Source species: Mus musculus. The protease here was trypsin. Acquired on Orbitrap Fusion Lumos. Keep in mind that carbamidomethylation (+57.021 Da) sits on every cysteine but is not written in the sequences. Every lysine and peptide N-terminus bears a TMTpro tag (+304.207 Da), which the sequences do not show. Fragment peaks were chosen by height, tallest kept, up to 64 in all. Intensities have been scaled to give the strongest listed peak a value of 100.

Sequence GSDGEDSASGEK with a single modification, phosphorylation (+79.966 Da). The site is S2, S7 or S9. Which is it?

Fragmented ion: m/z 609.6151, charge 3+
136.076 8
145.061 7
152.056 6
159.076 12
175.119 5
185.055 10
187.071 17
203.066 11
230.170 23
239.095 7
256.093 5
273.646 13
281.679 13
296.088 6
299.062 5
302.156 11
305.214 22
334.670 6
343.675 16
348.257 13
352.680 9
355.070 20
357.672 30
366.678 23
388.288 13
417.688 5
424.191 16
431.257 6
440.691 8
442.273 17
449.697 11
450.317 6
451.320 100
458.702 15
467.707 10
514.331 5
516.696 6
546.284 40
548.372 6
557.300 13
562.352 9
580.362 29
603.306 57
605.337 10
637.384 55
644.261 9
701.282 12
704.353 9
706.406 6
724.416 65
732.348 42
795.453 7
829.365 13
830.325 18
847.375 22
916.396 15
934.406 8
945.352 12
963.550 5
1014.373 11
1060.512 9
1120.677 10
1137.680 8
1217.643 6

S2, not S7, is consistent with b4 at 701.282, b5 at 830.325 and b6 at 945.352. b4 at 701.282, y4 at 724.416 and b5 at 830.325: consistent with S2, not with S9. The peptide is GS(ph)DGEDSASGEK, with the modification on S2.

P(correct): 99%
Explained peaks: 145.061 [internal SG]; 159.076 [internal SA]; 185.055 [internal DS-H2O]; 187.071 [internal GE]; 203.066 [internal DS]; 281.679 [y2-H2O^2]; 305.214 [tag ion]; 431.257 [b2-H3PO4]; 451.320 [y1]; 546.284 [b3-H3PO4]; 562.352 [y2-H2O]; 580.362 [y2]; 603.306 [b4-H3PO4]; 637.384 [y3]; 644.261 [b3]; 701.282 [b4]; 706.406 [y4-H2O]; 724.416 [y4]; 732.348 [b5-H3PO4]; 795.453 [y5]; 830.325 [b5]; 847.375 [b6-H3PO4]; 934.406 [b7-H3PO4]; 945.352 [b6]; 1014.373 [b7-H2O]